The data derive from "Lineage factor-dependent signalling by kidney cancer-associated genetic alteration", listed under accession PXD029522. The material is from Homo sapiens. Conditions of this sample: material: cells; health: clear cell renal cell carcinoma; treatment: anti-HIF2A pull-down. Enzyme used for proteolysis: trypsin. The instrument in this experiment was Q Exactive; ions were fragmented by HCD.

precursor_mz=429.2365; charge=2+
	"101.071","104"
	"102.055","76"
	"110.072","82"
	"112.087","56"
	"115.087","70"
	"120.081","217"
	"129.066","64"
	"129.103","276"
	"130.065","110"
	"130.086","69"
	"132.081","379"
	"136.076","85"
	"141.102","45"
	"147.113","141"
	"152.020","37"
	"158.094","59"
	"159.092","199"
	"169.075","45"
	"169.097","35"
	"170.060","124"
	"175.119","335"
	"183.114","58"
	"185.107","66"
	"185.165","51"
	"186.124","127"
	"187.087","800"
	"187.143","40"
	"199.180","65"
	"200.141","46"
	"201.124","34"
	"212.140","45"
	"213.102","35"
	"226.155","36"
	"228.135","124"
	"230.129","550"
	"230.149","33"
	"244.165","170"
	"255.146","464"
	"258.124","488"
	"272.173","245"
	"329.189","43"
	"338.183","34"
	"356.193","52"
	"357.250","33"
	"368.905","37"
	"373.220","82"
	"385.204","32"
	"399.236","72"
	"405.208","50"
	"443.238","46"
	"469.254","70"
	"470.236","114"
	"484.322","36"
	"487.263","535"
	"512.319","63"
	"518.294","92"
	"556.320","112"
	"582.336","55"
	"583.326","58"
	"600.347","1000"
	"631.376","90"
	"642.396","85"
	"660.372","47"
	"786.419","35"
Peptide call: AWINTPR (confidence 99%)
Mods: none | Molecular formula: C39H60N12O10 | Monoisotopic mass: 856.4555 Da | Error: +3.4 ppm | Explained intensity: 51% | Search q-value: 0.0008 | Measured neutral mass: 856.458 Da | Order taken from the database: none
Labelled peaks:
mz,ion
112.087,imm. R-NH3
158.094,y1-NH3
159.092,imm. W
175.119,y1
200.141,int(IN-CO)
228.135,int(IN)
230.129,a2
255.146,y2-NH3
258.124,b2
272.173,y2
356.193,y3-NH3
373.220,y3
385.204,y6-NH3++
469.254,y4-H2O
470.236,y4-NH3
487.263,y4
582.336,y5-H2O
583.326,y5-NH3
600.347,y5
786.419,y6